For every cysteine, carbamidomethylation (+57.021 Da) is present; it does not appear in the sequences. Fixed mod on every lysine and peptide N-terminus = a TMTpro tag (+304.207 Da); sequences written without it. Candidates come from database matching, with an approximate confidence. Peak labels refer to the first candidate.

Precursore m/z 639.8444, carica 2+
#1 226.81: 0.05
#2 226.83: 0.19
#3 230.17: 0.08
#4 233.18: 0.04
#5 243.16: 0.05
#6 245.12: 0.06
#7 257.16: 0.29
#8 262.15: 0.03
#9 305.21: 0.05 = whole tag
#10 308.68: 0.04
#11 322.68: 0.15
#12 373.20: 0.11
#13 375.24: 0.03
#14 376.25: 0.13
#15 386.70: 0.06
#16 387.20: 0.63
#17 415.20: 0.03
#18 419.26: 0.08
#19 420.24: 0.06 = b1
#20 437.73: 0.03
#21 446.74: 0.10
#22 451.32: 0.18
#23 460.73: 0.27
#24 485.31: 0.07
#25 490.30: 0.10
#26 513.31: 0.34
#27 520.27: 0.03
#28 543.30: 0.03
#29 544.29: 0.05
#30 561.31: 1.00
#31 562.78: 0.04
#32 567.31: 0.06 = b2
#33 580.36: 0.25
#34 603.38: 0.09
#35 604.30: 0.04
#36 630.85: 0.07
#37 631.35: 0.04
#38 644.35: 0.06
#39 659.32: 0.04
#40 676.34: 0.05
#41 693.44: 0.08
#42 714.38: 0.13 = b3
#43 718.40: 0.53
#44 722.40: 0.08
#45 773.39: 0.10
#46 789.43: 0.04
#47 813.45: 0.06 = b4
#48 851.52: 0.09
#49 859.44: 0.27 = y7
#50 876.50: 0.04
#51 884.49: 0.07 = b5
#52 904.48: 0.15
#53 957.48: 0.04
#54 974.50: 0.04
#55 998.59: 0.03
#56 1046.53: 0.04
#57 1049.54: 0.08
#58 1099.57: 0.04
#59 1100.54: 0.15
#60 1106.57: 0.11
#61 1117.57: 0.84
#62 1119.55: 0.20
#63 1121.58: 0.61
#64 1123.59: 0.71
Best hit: DFFVAYGR
Confidence: 90%
Formula: C55[13C]7H88N12[15N]2O15
Theoretical neutral mass: 1277.6729 Da
Error: +1.0 ppm
Backbone bonds with an ion: 5 of 7
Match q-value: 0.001
Source protein: Metallopeptidase (Bd3547, Q6MHJ4)
Organism: Bdellovibrio bacteriovorus
Order not shown by the fragments: Y6-R8
Likely co-fragmented peptide: AHMEFFGTIEK/3 at m/z 640.02, with y1 = 451.32 | b2 = 513.31 | y2 = 580.36 | b3 = 644.35 | y3 = 693.44 | b4 = 773.39 | y5 = 851.52 | y6 = 998.59

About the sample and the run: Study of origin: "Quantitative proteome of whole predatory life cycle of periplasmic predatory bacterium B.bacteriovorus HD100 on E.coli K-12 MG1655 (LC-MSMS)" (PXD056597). The sample was sourced from Bdellovibrio bacteriovorus HD100. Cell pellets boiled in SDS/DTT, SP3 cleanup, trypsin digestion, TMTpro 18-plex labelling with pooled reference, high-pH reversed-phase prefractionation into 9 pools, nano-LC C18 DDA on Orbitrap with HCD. Sample details: strain: HD100 and K-12 MG1655; material: cell pellet; genotype: wild type; medium: Ca/HEPES buffer. The peptides come from proteins digested with trypsin. The mass spectrometer used for acquisition was Orbitrap Fusion Lumos.